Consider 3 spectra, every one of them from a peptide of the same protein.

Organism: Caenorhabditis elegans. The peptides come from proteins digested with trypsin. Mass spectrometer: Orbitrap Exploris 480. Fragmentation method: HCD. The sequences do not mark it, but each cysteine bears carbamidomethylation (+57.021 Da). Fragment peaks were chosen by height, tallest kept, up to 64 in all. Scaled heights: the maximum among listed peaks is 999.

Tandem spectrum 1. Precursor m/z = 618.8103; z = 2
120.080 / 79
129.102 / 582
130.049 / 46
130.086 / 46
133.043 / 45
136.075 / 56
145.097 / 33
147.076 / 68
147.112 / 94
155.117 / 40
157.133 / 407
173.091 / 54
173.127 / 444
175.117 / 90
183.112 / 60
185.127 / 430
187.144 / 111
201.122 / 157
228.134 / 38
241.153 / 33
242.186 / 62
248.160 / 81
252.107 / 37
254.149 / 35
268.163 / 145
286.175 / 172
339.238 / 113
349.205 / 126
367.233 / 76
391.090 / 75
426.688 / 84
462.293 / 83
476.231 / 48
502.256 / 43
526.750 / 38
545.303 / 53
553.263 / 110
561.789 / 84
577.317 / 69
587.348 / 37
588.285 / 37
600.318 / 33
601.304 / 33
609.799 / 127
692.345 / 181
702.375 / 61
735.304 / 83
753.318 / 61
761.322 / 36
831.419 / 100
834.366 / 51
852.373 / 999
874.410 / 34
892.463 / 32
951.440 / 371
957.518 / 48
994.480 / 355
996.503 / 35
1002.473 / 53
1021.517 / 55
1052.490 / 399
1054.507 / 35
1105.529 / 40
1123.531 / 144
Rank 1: LATVCDDLTTK, high
Interpreted peaks:
y1 147.112
y2 248.160
y3 349.205
y4 462.293
y5 577.317
y6 692.345
y7 852.373
y7^2 426.688
y8 951.440
y8^2 476.231
y9 1052.490
y9^2 526.750
y10 1123.531
b2 185.127
b3 286.175
y1-H2O 129.102
y1-NH3 130.086
y7-H2O 834.366
y10-H2O 1105.529
y10-H2O^2 553.263
b3-H2O 268.163
b4-H2O 367.233
a2 157.133
parent-H2O^2 609.799
int. AT-CO 145.097
int. AT 173.091
int. TV-CO 173.127
int. TV-H2O 183.112
int. TV 201.122
int. CDD 391.090
imm(C(cam)) 133.043

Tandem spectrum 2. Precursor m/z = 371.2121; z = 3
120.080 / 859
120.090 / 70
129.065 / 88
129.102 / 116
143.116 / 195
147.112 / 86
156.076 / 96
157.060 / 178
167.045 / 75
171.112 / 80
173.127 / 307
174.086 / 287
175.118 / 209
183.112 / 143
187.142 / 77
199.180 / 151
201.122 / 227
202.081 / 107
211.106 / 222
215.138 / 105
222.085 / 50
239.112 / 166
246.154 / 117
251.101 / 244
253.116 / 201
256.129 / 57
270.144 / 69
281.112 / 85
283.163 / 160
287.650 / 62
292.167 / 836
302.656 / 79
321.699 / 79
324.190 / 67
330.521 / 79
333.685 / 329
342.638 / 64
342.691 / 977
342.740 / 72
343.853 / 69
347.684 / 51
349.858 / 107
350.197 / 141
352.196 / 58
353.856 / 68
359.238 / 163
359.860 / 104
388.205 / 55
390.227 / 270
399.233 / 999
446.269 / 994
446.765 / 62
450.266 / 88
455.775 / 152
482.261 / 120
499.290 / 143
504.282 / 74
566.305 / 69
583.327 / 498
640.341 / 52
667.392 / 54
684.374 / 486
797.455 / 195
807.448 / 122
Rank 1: NSLLTHSLAR, high
Interpreted peaks:
y1 175.118
y2 246.154
y3 359.238
y4 446.269
y5 583.327
y5^2 292.167
y6 684.374
y6^2 342.691
y7 797.455
y7^2 399.233
y8^2 455.775
y9^2 499.290
b2 202.081
y5-NH3 566.305
y5-H2O^2 283.163
y7-H2O^2 390.227
y8-H2O^2 446.765
a2 174.086
int. SL-CO 173.127
int. SL-H2O 183.112
int. LT-CO 187.142
int. SL 201.122
int. LT 215.138
int. TH 239.112
int. LTH 352.196

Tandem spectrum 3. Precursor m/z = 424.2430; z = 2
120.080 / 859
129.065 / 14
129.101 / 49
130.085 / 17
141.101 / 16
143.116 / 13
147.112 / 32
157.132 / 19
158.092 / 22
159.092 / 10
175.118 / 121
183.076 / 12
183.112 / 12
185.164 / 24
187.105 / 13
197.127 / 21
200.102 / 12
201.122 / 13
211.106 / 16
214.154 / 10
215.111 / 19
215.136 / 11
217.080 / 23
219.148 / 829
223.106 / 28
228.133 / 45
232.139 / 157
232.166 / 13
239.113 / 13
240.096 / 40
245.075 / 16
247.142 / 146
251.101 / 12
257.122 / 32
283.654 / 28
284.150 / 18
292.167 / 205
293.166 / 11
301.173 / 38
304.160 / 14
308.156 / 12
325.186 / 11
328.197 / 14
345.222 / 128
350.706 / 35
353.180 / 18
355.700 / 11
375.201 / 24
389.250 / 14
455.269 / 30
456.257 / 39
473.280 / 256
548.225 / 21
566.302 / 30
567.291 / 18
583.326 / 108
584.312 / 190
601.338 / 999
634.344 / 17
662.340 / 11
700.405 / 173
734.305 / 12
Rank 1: FVQQLGR, high
Interpreted peaks:
y1 175.118
y2 232.139
y3 345.222
y4 473.280
y5 601.338
y5^2 301.173
y6 700.405
y6^2 350.706
b2 247.142
b3 375.201
y1-NH3 158.092
y2-NH3 215.111
y3-NH3 328.197
y4-H2O 455.269
y4-NH3 456.257
y5-NH3 584.312
a2 219.148
int. VQ 228.133
int. QQ 257.122
imm(F) 120.080

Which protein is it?
Conserved oligomeric Golgi complex subunit 5 (cogc-5, P91151).

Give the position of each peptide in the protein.
LATVCDDLTTK (94-104), FVQQLGR (296-302), NSLLTHSLAR (323-332).

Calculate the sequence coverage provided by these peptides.
28 of the 656 residues, or 4%.